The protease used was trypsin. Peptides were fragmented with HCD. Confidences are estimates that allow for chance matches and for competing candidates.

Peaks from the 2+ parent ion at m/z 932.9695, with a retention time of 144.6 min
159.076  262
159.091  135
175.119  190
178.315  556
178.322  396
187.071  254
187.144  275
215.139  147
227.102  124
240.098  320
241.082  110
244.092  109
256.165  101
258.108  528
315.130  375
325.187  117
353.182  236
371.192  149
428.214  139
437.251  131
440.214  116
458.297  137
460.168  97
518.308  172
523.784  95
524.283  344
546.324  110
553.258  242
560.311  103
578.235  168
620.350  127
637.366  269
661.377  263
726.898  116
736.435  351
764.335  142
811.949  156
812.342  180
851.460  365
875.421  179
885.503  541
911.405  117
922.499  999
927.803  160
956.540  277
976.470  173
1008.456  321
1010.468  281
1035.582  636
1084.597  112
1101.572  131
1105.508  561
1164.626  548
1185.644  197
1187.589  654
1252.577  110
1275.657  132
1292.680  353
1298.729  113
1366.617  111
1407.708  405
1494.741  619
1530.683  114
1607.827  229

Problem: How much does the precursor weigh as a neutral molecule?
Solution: Take the m/z, subtract 1.00728, multiply what remains by 2, and you get 1863.924 Da.

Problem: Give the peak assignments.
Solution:
159.08 internal-AD-CO
175.12 y1
187.07 internal-AD
240.10 b2-H2O
241.08 b2-NH3
244.09 internal-DQ
258.11 b2
353.18 b3-H2O
371.19 b3
437.25 y3
440.21 b4-H2O
460.17 internal-SDQE
524.28 y4
637.37 y5
736.44 y6
812.34 b7-H2O
851.46 y7
922.50 y8
1035.58 y9
1164.63 y10
1275.66 y11-NH3
1292.68 y11
1407.71 y12
1494.74 y13
1607.83 y14

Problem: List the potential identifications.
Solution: EQLSDQEIADVLSYVR (99%)

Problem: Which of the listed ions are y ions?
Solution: y1, y3, y4, y5, y6, y7, y8, y9, y10, y11, y12, y13 and y14.